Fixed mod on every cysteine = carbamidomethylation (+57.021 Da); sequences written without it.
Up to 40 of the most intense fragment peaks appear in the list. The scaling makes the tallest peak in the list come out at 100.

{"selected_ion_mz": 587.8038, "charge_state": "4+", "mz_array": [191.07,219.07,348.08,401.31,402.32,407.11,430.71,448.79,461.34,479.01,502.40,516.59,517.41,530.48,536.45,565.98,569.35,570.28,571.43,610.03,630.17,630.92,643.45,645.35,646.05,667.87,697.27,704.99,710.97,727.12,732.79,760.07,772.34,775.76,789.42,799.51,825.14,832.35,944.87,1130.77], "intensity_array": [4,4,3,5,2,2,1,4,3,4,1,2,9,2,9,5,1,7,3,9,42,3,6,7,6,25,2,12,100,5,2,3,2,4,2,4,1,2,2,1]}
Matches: {"AFELPKLPYAFDALEPHFDK": 0.99}
Backbone bonds with an ion: 11 of 19 | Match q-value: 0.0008 | Species: Staphylococcus aureus | Neutral mass: 2347.186 Da | Stretches of unproven order: P5-L7, D12-L14, P16-K20
Fragment ions:
m/z 191.07: a2
m/z 219.07: b2
m/z 348.08: b3
m/z 448.79: b8++
m/z 461.34: b4
m/z 517.41: y13+++
m/z 536.45: y9++
m/z 565.98: b10++
m/z 610.03: y10++
m/z 630.17: y16+++
m/z 643.45: y5
m/z 645.35: y11++
m/z 667.87: y17+++
m/z 704.99: y18-H2O+++
m/z 710.97: y18+++
m/z 727.12: y12++
m/z 760.07: y19+++
m/z 772.34: y6
m/z 775.76: y13++
m/z 799.51: b7

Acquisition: Organism of origin: Staphylococcus aureus subsp. aureus str. Newman. Sample details: strain: Newman; material: cells; medium: chemically defined medium without methionine; treatment: methionine addition after methionine deprivation; dose: 10 mM methionine. Protein cleavage by trypsin. Fragment tolerance: 0.5 m/z.